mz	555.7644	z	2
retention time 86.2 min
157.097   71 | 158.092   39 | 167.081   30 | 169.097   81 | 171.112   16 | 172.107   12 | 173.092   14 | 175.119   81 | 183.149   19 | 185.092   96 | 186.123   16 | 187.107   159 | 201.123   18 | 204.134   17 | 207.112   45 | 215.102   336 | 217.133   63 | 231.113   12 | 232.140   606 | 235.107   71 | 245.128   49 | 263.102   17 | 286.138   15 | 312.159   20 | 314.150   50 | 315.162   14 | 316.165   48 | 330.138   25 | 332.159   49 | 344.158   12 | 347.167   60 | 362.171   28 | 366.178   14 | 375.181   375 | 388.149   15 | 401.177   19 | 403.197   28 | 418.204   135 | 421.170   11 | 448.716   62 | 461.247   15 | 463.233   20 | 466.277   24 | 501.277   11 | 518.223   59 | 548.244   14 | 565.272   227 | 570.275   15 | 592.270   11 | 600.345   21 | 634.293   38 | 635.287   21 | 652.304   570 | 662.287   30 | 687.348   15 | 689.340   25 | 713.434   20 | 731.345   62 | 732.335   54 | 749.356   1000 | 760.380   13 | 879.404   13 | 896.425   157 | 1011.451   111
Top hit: VDFPSFADGR
Conf.: 99%
Other possibilities: none in contention
Chemical formula: C50H71N13O16
Calculated monoisotopic mass: 1109.5142 Da
Error: +0.1 ppm
Backbone bonds with an ion: 9 of 9
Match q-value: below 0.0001
Peak labels: 157.097 [internal PS-CO], 158.092 [y1-NH3], 167.081 [internal PS-H2O], 175.119 [y1], 185.092 [internal PS], 187.107 [a2], 207.112 [internal SF-CO], 215.102 [b2], 217.133 [internal FP-CO], 232.140 [y2], 235.107 [internal SF], 245.128 [internal FP], 263.102 [internal DF], 314.150 [internal FPS-H2O], 330.138 [y3-NH3], 332.159 [internal FPS], 344.158 [b3-H2O], 347.167 [y3], 362.171 [b3], 366.178 [y7-H2O²⁺], 375.181 [y7²⁺], 401.177 [y4-NH3], 403.197 [internal PSFA], 418.204 [y4], 421.170 [internal SFAD], 448.716 [y8²⁺], 518.223 [internal PSFAD], 548.244 [y5-NH3], 565.272 [y5], 634.293 [y6-H2O], 652.304 [y6], 731.345 [y7-H2O], 732.335 [y7-NH3], 749.356 [y7], 896.425 [y8], 1011.451 [y9]

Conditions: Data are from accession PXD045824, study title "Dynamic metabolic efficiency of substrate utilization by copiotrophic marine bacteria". The study covers Alteromonas macleodii and Ruegeria pomeroyi DSS-3. Sample details: strain: DSS-3; material: cells; medium: glucose + acetate. Protease: trypsin. Mass spectrometer used: Orbitrap Fusion.